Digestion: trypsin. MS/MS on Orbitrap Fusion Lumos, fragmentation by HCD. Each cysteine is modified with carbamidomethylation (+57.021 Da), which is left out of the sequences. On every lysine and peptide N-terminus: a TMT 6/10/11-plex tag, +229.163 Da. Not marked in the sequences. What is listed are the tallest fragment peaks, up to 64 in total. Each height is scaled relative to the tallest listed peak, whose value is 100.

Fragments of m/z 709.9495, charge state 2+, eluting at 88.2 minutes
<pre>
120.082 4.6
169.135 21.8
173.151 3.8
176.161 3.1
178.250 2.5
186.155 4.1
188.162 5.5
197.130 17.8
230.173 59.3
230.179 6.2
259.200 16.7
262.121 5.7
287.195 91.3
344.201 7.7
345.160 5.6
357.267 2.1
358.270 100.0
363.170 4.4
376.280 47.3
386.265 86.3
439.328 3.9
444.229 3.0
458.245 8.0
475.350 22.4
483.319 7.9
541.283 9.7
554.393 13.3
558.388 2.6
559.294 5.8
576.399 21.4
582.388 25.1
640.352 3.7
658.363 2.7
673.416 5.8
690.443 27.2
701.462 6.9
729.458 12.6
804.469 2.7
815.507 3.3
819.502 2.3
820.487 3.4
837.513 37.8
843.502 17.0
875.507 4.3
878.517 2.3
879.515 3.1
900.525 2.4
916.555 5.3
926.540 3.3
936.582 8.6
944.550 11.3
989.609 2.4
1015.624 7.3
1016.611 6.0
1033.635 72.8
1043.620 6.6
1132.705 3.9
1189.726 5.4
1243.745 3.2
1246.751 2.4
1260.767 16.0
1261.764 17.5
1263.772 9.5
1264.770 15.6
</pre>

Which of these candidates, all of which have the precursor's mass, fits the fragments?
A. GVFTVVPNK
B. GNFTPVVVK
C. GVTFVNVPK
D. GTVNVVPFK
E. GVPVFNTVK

Best fit: E
The b and y ion matches total 6 for A, 6 for B, 6 for C, 4 for D and 16 for E.

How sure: 99%
What each peak is: {"376.280": "y1", "475.350": "y2", "576.399": "y3", "690.443": "y4", "837.513": "y5", "936.582": "y6", "1033.635": "y7", "1132.705": "y8", "287.195": "b1", "386.265": "b2", "483.319": "b3", "582.388": "b4", "729.458": "b5", "843.502": "b6", "944.550": "b7", "1043.620": "b8", "558.388": "y3-H2O", "673.416": "y4-NH3", "819.502": "y5-H2O", "820.487": "y5-NH3", "1015.624": "y7-H2O", "1016.611": "y7-NH3", "926.540": "b7-H2O", "259.200": "a1", "358.270": "a2", "554.393": "a4", "701.462": "a5", "815.507": "a6", "916.555": "a7", "169.135": "int(VP-CO)", "197.130": "int(VP)", "262.121": "int(FN)", "344.201": "int(PVF)", "345.160": "int(FNT-H2O)", "363.170": "int(FNT)", "458.245": "int(PVFN)", "559.294": "int(PVFNT)", "658.363": "int(PVFNTV)", "120.082": "F immonium", "230.173": "intact tag"}